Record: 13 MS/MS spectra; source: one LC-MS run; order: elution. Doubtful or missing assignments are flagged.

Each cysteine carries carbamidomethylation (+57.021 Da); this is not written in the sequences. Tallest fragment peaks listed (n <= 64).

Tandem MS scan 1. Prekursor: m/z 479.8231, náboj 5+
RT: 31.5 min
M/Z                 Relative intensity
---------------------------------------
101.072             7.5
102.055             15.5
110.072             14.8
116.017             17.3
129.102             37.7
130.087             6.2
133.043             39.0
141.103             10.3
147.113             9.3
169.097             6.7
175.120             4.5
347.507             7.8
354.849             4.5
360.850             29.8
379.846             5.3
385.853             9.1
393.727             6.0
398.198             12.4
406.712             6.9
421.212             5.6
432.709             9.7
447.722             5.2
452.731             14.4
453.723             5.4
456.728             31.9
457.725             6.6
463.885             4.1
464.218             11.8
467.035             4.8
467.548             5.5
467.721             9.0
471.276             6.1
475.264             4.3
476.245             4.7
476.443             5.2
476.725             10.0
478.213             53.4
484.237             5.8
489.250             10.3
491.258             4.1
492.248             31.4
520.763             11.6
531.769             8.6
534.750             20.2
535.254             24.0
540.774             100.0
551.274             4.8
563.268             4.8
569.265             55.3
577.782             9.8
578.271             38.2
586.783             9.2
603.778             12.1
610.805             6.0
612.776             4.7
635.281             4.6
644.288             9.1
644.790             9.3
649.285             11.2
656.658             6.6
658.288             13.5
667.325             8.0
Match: SRANTHQCLSCPAASRPGCHK
P(correct): 0.99
Peak identities:
* 101.072 = immonium Q
* 110.072 = immonium H
* 129.102 = y(1)-H2O
* 130.087 = y(1)-NH3
* 133.043 = immonium C(cam)
* 141.103 = internal-PA-CO
* 147.113 = y(1)
* 169.097 = internal-PA
* 360.850 = y(10)(3+)
* 385.853 = b(10)(3+)
* 398.198 = b(7)(2+)
* 421.212 = y(7)(2+)
* 447.722 = y(8)-H2O(2+)
* 456.728 = y(8)(2+)
* 478.213 = b(8)(2+)
* 492.248 = y(9)(2+)
* 531.769 = y(10)-H2O(2+)
* 534.750 = b(9)(2+)
* 535.254 = b(9)(2+)+i
* 540.774 = y(10)(2+)
* 569.265 = b(10)-H2O(2+)
* 578.271 = b(10)(2+)
* 649.285 = b(11)-H2O(2+)
* 658.288 = b(11)(2+)
* 667.325 = b(6)

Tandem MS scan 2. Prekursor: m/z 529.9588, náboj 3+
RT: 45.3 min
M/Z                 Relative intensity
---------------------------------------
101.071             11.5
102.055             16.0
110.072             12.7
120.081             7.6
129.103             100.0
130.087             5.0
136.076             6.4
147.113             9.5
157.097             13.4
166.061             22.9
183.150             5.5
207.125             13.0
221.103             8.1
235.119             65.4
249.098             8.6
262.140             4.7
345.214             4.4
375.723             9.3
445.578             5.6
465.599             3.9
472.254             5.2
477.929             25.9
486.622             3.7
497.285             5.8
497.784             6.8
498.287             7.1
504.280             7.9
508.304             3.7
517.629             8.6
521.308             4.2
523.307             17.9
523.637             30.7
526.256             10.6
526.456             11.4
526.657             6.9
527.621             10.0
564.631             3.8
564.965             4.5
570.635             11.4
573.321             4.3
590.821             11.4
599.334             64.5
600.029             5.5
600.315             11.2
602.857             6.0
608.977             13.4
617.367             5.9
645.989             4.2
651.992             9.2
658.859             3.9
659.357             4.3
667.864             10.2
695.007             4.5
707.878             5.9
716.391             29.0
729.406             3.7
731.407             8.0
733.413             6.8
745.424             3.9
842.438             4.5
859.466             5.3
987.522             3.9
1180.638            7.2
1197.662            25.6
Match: GVPHPLQQNLNKDK
P(correct): 0.99
Peak identities:
* 101.071 = immonium Q
* 110.072 = immonium H
* 129.103 = a(2)
* 130.087 = y(1)-NH3
* 147.113 = y(1)
* 157.097 = b(2)
* 207.125 = internal-PH-CO
* 235.119 = internal-PH
* 262.140 = y(2)
* 445.578 = y(11)(3+)
* 477.929 = y(12)(3+)
* 504.280 = y(4)
* 590.821 = b(11)-H2O(2+)
* 599.334 = y(10)(2+)
* 617.367 = y(5)
* 658.859 = y(11)-H2O(2+)
* 659.357 = y(11)-NH3(2+)
* 667.864 = y(11)(2+)
* 707.878 = y(12)-NH3(2+)
* 716.391 = y(12)(2+)
* 729.406 = b(7)
* 731.407 = y(6)
* 842.438 = y(7)-NH3
* 859.466 = y(7)
* 987.522 = y(8)
* 1197.662 = y(10)

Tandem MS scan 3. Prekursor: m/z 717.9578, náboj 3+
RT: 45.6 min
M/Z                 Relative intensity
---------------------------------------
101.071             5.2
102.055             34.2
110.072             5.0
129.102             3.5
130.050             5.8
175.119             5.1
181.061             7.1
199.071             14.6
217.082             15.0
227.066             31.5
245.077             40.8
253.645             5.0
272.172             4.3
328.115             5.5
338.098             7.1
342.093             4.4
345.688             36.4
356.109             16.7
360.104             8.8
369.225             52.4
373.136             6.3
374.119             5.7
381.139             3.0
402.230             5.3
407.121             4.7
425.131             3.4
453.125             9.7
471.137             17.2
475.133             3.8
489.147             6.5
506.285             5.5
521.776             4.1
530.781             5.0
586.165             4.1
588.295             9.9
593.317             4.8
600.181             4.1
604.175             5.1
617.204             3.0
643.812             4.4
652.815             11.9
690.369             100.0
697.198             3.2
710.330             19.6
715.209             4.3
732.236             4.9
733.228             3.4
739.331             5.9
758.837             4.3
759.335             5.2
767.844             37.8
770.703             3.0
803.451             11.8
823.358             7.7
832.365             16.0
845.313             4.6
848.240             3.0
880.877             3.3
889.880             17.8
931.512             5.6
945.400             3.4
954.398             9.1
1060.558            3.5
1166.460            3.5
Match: EDEDEDDEDEQIPSHPPR
P(correct): 0.99
Peak identities:
* 101.071 = immonium Q
* 102.055 = a(1)
* 110.072 = immonium H
* 175.119 = y(1)
* 217.082 = a(2)
* 227.066 = b(2)-H2O
* 245.077 = b(2)
* 253.645 = y(4)(2+)
* 272.172 = y(2)
* 342.093 = internal-DED-H2O
* 345.688 = y(6)(2+)
* 356.109 = b(3)-H2O
* 360.104 = internal-DED
* 369.225 = y(3)
* 373.136 = internal-DEQ
* 374.119 = b(3)
* 402.230 = y(7)(2+)
* 471.137 = b(4)-H2O
* 475.133 = internal-DEDD
* 489.147 = b(4)
* 506.285 = y(4)
* 521.776 = y(9)-H2O(2+)
* 530.781 = y(9)(2+)
* 588.295 = y(10)(2+)
* 593.317 = y(5)
* 600.181 = b(5)-H2O
* 643.812 = y(11)-H2O(2+)
* 652.815 = y(11)(2+)
* 690.369 = y(6)
* 710.330 = y(12)(2+)
* 715.209 = b(6)-H2O
* 758.837 = y(13)-H2O(2+)
* 759.335 = y(13)-NH3(2+)
* 767.844 = y(13)(2+)
* 803.451 = y(7)
* 823.358 = y(14)-H2O(2+)
* 832.365 = y(14)(2+)
* 848.240 = b(7)
* 880.877 = y(15)-H2O(2+)
* 889.880 = y(15)(2+)
* 931.512 = y(8)
* 945.400 = y(16)-H2O(2+)
* 954.398 = y(16)(2+)
* 1060.558 = y(9)

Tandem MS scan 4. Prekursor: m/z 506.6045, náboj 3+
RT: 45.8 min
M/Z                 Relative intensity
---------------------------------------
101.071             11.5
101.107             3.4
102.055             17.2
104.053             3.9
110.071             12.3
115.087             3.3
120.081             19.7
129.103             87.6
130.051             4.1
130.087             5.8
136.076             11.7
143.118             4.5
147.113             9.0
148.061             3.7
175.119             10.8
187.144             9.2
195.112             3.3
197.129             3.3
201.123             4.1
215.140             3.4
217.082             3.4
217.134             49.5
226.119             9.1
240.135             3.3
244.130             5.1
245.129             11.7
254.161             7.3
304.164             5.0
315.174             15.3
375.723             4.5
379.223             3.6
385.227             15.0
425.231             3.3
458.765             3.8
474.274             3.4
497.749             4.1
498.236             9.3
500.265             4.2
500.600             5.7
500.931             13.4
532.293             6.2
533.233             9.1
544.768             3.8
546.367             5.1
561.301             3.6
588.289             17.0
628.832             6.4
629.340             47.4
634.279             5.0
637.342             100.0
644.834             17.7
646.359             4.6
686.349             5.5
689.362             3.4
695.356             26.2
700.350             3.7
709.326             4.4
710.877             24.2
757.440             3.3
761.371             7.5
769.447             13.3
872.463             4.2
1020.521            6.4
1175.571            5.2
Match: KTISSEDKPFN(-17.03)LR
P(correct): 0.75
Peak identities:
* 101.107 = a(1)
* 102.055 = immonium E
* 120.081 = immonium F
* 175.119 = y(1)
* 315.174 = y(5)(2+)
* 379.223 = y(6)(2+)
* 500.600 = parent-H2O(3+)
* 500.931 = parent-NH3(3+)
* 532.293 = y(4)
* 544.768 = y(9)(2+)
* 588.289 = y(10)(2+)
* 629.340 = y(5)
* 644.834 = y(11)(2+)
* 686.349 = y(12)-H2O(2+)
* 695.356 = y(12)(2+)
* 757.440 = y(6)
* 761.371 = b(7)
* 872.463 = y(7)
* 1175.571 = y(10)

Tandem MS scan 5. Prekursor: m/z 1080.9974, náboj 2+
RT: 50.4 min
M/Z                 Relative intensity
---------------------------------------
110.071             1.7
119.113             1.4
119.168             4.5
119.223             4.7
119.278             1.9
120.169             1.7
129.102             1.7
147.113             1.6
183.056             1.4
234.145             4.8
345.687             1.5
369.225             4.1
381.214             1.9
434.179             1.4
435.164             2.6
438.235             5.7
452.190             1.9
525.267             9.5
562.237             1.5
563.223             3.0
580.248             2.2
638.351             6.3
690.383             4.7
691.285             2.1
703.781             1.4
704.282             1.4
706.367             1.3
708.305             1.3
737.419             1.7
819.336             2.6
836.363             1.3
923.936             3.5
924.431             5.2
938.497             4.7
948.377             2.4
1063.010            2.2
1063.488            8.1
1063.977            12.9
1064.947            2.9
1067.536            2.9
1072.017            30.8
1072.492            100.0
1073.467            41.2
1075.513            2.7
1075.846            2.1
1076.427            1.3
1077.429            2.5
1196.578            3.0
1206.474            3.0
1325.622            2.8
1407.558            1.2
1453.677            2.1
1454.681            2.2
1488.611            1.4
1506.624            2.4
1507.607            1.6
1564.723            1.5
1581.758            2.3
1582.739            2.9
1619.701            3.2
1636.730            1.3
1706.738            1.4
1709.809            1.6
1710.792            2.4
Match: QGQ(+0.98)HQQQEEEGGSVLSGFSK
P(correct): 0.95
Peak identities:
* 110.071 = immonium H
* 129.102 = y(1)-H2O
* 147.113 = y(1)
* 234.145 = y(2)
* 381.214 = y(3)
* 434.179 = b(4)-H2O
* 435.164 = b(4)-NH3
* 438.235 = y(4)
* 452.190 = b(4)
* 525.267 = y(5)
* 562.237 = b(5)-H2O
* 563.223 = b(5)-NH3
* 580.248 = b(5)
* 638.351 = y(6)
* 691.285 = b(6)-NH3
* 703.781 = b(13)-H2O(2+)
* 704.282 = b(13)-NH3(2+)
* 708.305 = b(6)
* 737.419 = y(7)
* 819.336 = b(7)-NH3
* 836.363 = b(7)
* 923.936 = y(17)(2+)
* 924.431 = y(17)(2+)+i
* 938.497 = y(10)
* 948.377 = b(8)-NH3
* 1067.536 = y(11)
* 1072.492 = parent-NH3(2+)
* 1077.429 = b(9)-NH3
* 1196.578 = y(12)
* 1206.474 = b(10)-NH3
* 1325.622 = y(13)
* 1453.677 = y(14)
* 1454.681 = y(14)+i
* 1506.624 = b(14)-NH3
* 1564.723 = y(15)-NH3
* 1619.701 = b(15)-NH3
* 1636.730 = b(15)
* 1706.738 = b(16)-NH3
* 1709.809 = y(16)

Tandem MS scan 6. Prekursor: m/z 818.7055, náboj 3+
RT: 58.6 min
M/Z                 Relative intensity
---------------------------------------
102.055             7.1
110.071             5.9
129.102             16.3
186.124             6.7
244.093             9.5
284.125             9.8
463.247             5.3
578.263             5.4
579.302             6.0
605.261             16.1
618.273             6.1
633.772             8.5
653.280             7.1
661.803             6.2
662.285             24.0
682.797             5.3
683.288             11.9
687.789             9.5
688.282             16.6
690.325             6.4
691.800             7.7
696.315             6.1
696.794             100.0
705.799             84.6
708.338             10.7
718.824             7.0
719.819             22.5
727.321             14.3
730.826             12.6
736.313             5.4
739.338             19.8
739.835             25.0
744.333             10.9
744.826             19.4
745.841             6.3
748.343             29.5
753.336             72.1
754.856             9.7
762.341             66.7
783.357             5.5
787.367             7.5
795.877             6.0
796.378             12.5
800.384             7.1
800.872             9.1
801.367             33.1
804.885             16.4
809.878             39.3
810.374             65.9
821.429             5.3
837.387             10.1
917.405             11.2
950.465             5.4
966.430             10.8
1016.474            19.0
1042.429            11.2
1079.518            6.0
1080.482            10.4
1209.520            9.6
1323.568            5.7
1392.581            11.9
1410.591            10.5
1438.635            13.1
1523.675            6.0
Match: TSDAKDPMAVPADLGYDEN(+0.98)CKR
P(correct): 0.75
Peak identities:
* 102.055 = immonium E
* 463.247 = y(3)
* 578.263 = y(4)
* 618.273 = b(6)
* 662.285 = y(11)-H2O(2+)
* 719.819 = y(12)(2+)
* 795.877 = y(14)-H2O(2+)
* 804.885 = y(14)(2+)
* 917.405 = b(9)
* 1016.474 = b(10)
* 1042.429 = y(8)
* 1323.568 = y(11)-H2O
* 1438.635 = y(12)

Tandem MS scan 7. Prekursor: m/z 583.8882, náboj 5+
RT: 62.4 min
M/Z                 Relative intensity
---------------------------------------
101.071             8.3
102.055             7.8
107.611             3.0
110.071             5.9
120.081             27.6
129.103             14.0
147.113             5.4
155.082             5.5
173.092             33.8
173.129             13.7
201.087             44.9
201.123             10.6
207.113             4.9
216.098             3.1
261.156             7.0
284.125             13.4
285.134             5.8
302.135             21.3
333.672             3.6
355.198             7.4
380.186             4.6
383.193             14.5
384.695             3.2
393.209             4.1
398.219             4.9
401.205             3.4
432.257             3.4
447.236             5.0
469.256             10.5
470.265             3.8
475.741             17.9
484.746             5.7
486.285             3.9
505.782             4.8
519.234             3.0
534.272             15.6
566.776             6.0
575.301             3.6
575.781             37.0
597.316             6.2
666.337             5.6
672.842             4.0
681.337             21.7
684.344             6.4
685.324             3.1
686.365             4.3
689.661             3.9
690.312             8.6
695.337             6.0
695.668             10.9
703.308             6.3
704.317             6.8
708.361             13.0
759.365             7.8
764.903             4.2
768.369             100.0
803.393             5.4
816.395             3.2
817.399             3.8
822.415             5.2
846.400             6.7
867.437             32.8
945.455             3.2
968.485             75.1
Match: HFLAQSFNTN(-17.03)EDIAEKLQSPDDERK
P(correct): 0.30
Close rivals: HFLAQSFN(-17.03)TNEDIAEKLQSPDDERK (0.05)
Localization is not certain.
Peak identities under the best match:
* 101.071 = immonium Q
* 102.055 = immonium E
* 110.071 = immonium H
* 120.081 = immonium F
* 129.103 = y(1)-H2O
* 147.113 = y(1)
* 285.134 = b(2)
* 333.672 = b(6)-H2O(2+)
* 380.186 = y(6)(2+)
* 398.219 = b(3)
* 432.257 = y(3)
* 469.256 = b(4)
* 597.316 = b(5)
* 666.337 = b(6)-H2O
* 672.842 = y(11)(2+)
* 684.344 = b(6)
* 695.668 = y(18)(3+)
* 708.361 = y(12)(2+)
* 759.365 = y(6)
* 764.903 = y(13)(2+)
* 822.415 = y(14)(2+)
* 846.400 = y(7)
* 945.455 = b(8)

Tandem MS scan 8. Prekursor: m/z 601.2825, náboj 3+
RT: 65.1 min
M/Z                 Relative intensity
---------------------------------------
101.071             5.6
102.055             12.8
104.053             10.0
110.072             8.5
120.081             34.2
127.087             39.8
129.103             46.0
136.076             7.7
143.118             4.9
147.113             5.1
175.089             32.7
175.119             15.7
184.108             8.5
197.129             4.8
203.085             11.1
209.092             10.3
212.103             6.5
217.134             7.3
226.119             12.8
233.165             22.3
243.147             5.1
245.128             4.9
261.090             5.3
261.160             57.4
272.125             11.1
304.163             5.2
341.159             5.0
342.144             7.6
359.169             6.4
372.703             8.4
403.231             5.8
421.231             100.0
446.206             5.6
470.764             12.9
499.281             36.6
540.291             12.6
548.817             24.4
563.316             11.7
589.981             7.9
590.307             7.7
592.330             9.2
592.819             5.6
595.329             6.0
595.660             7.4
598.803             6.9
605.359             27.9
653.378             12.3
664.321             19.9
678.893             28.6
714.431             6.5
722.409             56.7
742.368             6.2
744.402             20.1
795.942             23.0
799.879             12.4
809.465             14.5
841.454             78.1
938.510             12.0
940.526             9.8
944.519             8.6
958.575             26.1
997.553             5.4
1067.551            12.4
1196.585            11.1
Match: AMDGVMEEEGVLHVER via the M+1 peak
P(correct): 0.99
Peak identities:
* 102.055 = immonium E
* 104.053 = immonium M
* 110.072 = immonium H
* 175.089 = a(2)
* 175.119 = y(1)
* 203.085 = b(2)
* 304.163 = y(2)
* 403.231 = y(3)
* 540.291 = y(4)
* 598.803 = y(10)(2+)
* 653.378 = y(5)
* 664.321 = y(11)(2+)
* 742.368 = y(13)(2+)
* 799.879 = y(14)(2+)
* 809.465 = y(7)
* 938.510 = y(8)
* 1067.551 = y(9)
* 1196.585 = y(10)

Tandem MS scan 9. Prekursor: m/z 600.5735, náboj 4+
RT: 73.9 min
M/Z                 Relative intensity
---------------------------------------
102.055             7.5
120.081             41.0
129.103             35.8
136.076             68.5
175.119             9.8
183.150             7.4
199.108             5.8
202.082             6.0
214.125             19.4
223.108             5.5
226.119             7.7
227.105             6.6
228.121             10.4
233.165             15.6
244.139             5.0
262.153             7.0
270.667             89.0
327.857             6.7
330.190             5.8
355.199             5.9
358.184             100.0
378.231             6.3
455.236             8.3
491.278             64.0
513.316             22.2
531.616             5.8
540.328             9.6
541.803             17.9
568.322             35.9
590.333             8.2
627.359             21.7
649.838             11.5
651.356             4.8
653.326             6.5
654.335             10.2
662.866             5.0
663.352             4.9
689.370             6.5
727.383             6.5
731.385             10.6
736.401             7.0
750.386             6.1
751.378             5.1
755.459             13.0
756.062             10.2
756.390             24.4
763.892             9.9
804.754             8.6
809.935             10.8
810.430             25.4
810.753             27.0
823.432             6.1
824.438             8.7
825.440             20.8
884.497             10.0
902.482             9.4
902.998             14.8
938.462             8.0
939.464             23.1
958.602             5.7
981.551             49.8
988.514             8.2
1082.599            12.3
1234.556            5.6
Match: KINAYPSVDLVMDKPNGPVWR
P(correct): 0.60
Peak identities:
* 136.076 = immonium Y
* 175.119 = y(1)
* 590.333 = b(5)
* 649.838 = y(11)(2+)
* 763.892 = y(13)(2+)
* 825.440 = y(7)
* 988.514 = b(9)

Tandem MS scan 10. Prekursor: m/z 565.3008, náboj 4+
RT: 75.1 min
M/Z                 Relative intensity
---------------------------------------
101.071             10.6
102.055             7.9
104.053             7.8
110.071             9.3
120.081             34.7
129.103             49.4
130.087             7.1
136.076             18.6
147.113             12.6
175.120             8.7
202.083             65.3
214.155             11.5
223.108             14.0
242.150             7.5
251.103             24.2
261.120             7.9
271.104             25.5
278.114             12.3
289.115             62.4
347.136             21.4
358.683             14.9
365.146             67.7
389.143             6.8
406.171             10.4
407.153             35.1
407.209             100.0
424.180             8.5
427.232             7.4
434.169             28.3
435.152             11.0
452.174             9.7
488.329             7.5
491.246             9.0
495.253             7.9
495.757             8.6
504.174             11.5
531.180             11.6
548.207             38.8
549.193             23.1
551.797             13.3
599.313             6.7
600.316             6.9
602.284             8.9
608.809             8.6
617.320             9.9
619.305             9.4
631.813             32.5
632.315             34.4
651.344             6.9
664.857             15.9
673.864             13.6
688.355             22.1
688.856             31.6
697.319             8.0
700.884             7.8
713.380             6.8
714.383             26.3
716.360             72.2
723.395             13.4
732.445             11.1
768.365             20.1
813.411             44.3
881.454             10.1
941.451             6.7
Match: QIKNN(+0.98)N(+0.98)PFKFLVPPQESQK
P(correct): 0.40
Close rivals: QIKN(+0.98)NN(+0.98)PFKFLVPPQESQK (0.40); QIKN(+0.98)N(+0.98)NPFKFLVPPQESQK (0.10); Q(+0.98)IKNNN(+0.98)PFKFLVPPQESQK (0.05)
Localization is not certain.
Peak identities under the best match:
* 101.071 = a(1)
* 102.055 = immonium E
* 120.081 = immonium F
* 129.103 = y(1)-H2O
* 130.087 = y(1)-NH3
* 147.113 = y(1)
* 214.155 = a(2)
* 242.150 = b(2)
* 358.683 = y(6)(2+)
* 407.209 = y(7)(2+)
* 491.246 = y(4)
* 599.313 = b(5)
* 602.284 = y(5)-NH3
* 608.809 = b(10)-NH3(2+)
* 617.320 = b(10)(2+)
* 619.305 = y(5)
* 664.857 = b(11)-H2O(2+)
* 673.864 = b(11)(2+)
* 697.319 = b(6)-NH3
* 714.383 = b(12)-H2O(2+)
* 716.360 = y(6)
* 723.395 = b(12)(2+)
* 732.445 = internal-PFKFLV
* 813.411 = y(7)

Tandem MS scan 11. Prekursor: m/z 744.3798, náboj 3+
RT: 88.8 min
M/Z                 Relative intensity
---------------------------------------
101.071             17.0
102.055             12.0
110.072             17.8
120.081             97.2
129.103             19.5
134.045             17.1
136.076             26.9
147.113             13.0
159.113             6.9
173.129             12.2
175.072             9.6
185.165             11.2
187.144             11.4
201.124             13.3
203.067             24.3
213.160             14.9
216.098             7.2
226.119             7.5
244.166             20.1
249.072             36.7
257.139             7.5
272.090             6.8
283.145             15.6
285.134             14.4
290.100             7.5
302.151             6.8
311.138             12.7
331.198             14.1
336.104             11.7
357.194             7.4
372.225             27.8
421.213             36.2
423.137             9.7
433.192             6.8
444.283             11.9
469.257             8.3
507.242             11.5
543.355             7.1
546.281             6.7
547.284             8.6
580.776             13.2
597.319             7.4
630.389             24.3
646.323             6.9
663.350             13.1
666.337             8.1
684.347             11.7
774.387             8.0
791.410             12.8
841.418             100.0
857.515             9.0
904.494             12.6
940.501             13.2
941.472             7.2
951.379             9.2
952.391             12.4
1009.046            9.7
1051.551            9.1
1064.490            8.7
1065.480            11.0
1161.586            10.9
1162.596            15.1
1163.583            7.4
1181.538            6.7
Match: unassigned

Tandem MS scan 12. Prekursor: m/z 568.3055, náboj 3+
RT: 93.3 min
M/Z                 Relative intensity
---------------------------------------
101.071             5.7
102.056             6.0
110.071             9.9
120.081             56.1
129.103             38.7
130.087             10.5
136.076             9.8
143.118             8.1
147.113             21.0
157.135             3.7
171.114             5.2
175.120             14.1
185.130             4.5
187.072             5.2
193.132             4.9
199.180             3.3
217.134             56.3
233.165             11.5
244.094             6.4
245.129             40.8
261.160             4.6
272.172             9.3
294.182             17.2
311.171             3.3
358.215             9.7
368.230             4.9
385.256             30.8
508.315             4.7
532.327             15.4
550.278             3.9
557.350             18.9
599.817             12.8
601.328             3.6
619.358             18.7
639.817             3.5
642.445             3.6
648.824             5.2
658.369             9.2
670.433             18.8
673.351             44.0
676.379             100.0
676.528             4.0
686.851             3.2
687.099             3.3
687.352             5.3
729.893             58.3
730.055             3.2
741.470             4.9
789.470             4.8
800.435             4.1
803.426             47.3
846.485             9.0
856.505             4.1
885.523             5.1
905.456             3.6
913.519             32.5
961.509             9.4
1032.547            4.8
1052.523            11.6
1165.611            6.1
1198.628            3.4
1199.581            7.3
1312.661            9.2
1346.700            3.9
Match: PFLFGSNRFETLFK
P(correct): 0.99
Peak identities:
* 102.056 = immonium E
* 120.081 = immonium F
* 129.103 = y(1)-H2O
* 130.087 = y(1)-NH3
* 147.113 = y(1)
* 217.134 = a(2)
* 233.165 = internal-FL-CO
* 245.129 = b(2)
* 261.160 = internal-FL
* 294.182 = y(2)
* 358.215 = b(3)
* 508.315 = y(4)
* 599.817 = y(10)(2+)
* 639.817 = b(11)-H2O(2+)
* 648.824 = b(11)(2+)
* 673.351 = y(11)(2+)
* 729.893 = y(12)(2+)
* 803.426 = y(13)(2+)
* 1198.628 = y(10)

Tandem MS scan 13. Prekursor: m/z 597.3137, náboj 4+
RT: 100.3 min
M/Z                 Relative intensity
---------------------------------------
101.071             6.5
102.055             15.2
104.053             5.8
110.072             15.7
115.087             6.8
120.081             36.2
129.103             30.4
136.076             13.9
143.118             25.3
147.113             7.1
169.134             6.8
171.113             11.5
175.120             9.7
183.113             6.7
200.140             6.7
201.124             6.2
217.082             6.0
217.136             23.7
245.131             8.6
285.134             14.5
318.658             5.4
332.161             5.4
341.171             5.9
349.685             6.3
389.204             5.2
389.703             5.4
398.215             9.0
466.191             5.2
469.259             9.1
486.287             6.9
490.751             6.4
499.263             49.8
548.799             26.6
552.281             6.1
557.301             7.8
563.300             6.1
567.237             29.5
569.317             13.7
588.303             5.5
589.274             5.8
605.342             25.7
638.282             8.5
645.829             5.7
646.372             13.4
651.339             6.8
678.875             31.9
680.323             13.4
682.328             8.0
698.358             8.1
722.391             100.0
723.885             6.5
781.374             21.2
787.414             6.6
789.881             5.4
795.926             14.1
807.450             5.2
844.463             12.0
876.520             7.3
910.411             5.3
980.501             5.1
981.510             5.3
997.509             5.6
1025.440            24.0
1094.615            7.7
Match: QVKN(+0.98)NNPFSFLVPPQESQRR
P(correct): 0.30
Close rivals: QVKNN(+0.98)NPFSFLVPPQESQRR (0.20); QVKNNN(+0.98)PFSFLVPPQESQRR (0.15); QVKNNNPFSFLVPPQESQRR via the M+1 peak (0.10)
Peak identities under the best match:
* 101.071 = a(1)
* 102.055 = immonium E
* 120.081 = immonium F
* 175.120 = y(1)
* 200.140 = a(2)
* 217.082 = internal-ES
* 217.136 = internal-PF-CO
* 245.131 = internal-PF
* 332.161 = internal-PFS
* 341.171 = b(6)-H2O(2+)
* 490.751 = y(8)-NH3(2+)
* 499.263 = y(8)(2+)
* 548.799 = y(9)(2+)
* 563.300 = y(14)(3+)
* 605.342 = y(10)(2+)
* 645.829 = b(11)(2+)
* 678.875 = y(11)(2+)
* 722.391 = y(12)(2+)
* 787.414 = y(13)-NH3(2+)
* 795.926 = y(13)(2+)
* 844.463 = y(14)(2+)
* 980.501 = y(8)-NH3
* 981.510 = y(8)-NH3+i
* 997.509 = y(8)

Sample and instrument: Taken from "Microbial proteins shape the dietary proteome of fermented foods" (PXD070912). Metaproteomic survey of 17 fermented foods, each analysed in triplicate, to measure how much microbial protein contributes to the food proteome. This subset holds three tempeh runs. Sample details: material: tempeh; extract: SDS lysate, S-Trap tryptic peptides. The digest was prepared with trypsin. Fragmentation: HCD; instrument: Orbitrap Exploris 480.